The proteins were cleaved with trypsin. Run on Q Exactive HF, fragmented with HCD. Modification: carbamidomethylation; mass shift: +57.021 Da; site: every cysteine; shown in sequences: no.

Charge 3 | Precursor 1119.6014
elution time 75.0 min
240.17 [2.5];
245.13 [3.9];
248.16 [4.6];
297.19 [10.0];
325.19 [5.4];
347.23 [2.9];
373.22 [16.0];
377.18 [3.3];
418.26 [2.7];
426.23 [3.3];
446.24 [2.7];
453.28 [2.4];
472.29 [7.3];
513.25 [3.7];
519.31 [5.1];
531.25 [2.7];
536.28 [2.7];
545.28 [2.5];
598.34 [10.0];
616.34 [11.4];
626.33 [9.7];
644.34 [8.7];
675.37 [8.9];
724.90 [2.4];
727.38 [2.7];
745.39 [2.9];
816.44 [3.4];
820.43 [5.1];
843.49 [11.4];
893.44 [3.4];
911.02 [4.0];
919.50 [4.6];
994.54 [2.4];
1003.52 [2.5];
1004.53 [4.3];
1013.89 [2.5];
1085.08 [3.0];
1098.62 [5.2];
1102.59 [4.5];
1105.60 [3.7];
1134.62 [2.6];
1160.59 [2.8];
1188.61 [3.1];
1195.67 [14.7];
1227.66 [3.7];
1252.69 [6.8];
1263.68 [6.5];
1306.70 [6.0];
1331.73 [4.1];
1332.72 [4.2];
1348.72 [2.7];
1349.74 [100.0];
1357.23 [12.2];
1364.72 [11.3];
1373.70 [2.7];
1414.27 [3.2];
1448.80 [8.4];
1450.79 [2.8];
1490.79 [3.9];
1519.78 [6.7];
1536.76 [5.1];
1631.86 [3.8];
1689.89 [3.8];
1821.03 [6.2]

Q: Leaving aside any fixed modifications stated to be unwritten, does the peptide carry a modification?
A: Modifications to report: none.

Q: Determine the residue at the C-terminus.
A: Lysine (K).

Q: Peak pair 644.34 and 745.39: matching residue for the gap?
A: With a residue mass of 101.05, threonine (T) matches the gap of 101.05.

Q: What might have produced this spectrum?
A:
1. YGVGPGITSASVVANYPFKVPGPPGTPQVTAVTK (confidence 99%)

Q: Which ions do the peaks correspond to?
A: 1349.74 y14 | 373.22 internal PFK | 1195.67 y12 | 1357.23 y27^2 | 843.49 y8 | 616.34 a7 | 598.34 y12^2 | 626.33 b7-H2O | 675.37 y14^2 | 644.34 b7 | 1448.80 y15 | 472.29 internal PFKV | 1252.69 y13 | 1821.03 y18 | 1306.70 y26^2 | 325.19 internal PQV | 1098.62 y11 | 519.31 y5 | 1536.76 b16 | 248.16 y2 | 1004.53 b20^2 | 1332.72 y14-NH3 | 1331.73 y14-H2O | 911.02 y18^2 | 245.13 internal PF | 1490.79 y30^2 | 1227.66 y24^2 | 513.25 b6-H2O | 426.23 internal TPQV | 377.18 b4 | 1188.61 b13 | 1085.08 y21^2 | 745.39 b8 | 347.23 y3 | 531.25 b6 | 418.26 y4 | 1373.70 b15 | 536.28 internal YPFK | 1348.72 y27-NH3^2 | 727.38 b8-H2O | 1134.62 y22^2 | 724.90 y15^2

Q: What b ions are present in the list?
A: b4, b6, b7, b8, b13, b15, b16 and b20.

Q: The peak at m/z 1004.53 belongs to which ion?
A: That peak, m/z 1004.53, is b20^2: the first 20 residues (YGVGPGITSASVVANYPFKV), charge 2+.